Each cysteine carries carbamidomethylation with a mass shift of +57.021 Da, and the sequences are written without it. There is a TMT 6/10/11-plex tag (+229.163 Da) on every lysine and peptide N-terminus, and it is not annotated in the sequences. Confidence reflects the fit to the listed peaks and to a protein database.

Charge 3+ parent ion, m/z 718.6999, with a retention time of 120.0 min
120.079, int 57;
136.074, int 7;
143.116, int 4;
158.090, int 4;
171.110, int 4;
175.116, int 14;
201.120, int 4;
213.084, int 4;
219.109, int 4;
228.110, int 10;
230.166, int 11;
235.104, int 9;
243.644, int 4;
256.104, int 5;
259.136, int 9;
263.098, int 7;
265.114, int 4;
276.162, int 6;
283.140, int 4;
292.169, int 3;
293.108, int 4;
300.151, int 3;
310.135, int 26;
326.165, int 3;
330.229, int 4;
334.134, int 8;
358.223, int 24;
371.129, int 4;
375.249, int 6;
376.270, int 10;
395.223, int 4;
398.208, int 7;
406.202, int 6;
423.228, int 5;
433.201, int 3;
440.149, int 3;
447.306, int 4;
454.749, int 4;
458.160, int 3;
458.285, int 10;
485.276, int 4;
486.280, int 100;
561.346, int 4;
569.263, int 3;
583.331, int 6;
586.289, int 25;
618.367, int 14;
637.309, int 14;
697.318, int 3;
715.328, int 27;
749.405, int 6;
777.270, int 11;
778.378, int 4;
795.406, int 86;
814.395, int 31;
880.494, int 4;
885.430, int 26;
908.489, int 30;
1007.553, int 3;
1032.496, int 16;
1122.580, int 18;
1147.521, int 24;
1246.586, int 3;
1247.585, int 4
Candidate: QQPPDLVDFAVEYFTR
P(correct): 99%
Matched intensity: 85% | Backbone bonds with an ion: 14 of 15 | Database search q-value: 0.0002 | From protein: cAMP-dependent protein kinase type II-alpha regulatory subunit (Prkar2a, P12367) | Taxon: Mus musculus | Observed mass: 2153.078 Da
Assigned peaks:
120.079, int 57 = immonium F;
136.074, int 7 = immonium Y;
143.116, int 4 = int(AV-CO);
158.090, int 4 = y1-NH3;
171.110, int 4 = int(AV);
175.116, int 14 = y1;
201.120, int 4 = ?;
213.084, int 4 = int(PD);
219.109, int 4 = int(FA);
228.110, int 10 = ?;
230.166, int 11 = intact tag;
235.104, int 9 = int(DF-CO);
243.644, int 4 = ?;
256.104, int 5 = ?;
259.136, int 9 = y2-NH3;
263.098, int 7 = int(DF);
265.114, int 4 = int(EY-CO);
276.162, int 6 = y2;
283.140, int 4 = ?;
292.169, int 3 = ?;
293.108, int 4 = int(EY);
300.151, int 3 = int(AVE);
310.135, int 26 = int(PPD);
326.165, int 3 = int(PDL);
330.229, int 4 = a1;
334.134, int 8 = int(DFA);
358.223, int 24 = b1;
371.129, int 4 = ?;
375.249, int 6 = ?;
376.270, int 10 = ?;
395.223, int 4 = ?;
398.208, int 7 = ?;
406.202, int 6 = y3-NH3;
423.228, int 5 = y3;
433.201, int 3 = int(VDFA);
440.149, int 3 = ?;
447.306, int 4 = ?;
454.749, int 4 = ?;
458.160, int 3 = ?;
458.285, int 10 = a2;
485.276, int 4 = ?;
486.280, int 100 = b2;
561.346, int 4 = ?;
569.263, int 3 = y4-NH3;
583.331, int 6 = b3;
586.289, int 25 = y4;
618.367, int 14 = ?;
637.309, int 14 = int(PPDLVD);
697.318, int 3 = y5-H2O;
715.328, int 27 = y5;
749.405, int 6 = ?;
777.270, int 11 = ?;
778.378, int 4 = b5-NH3;
795.406, int 86 = b5;
814.395, int 31 = y6;
880.494, int 4 = a6;
885.430, int 26 = y7;
908.489, int 30 = b6;
1007.553, int 3 = b7;
1032.496, int 16 = y8;
1122.580, int 18 = b8;
1147.521, int 24 = y9;
1246.586, int 3 = y10;
1247.585, int 4 = y10 iso1

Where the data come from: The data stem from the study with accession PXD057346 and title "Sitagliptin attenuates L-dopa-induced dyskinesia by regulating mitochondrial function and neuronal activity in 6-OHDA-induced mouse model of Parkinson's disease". Source species: Mus musculus. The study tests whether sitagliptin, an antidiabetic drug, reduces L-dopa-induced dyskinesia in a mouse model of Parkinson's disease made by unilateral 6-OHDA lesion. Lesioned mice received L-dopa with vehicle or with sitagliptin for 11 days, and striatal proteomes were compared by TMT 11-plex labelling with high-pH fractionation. Conditions of this sample: run type: fraction series; material: striatum; mixed conditions: vehicle + L-dopa and sitagliptin + L-dopa; fraction: fraction 05. Digestion: trypsin. The instrument was Orbitrap Exploris 240, and the fragmentation method was HCD.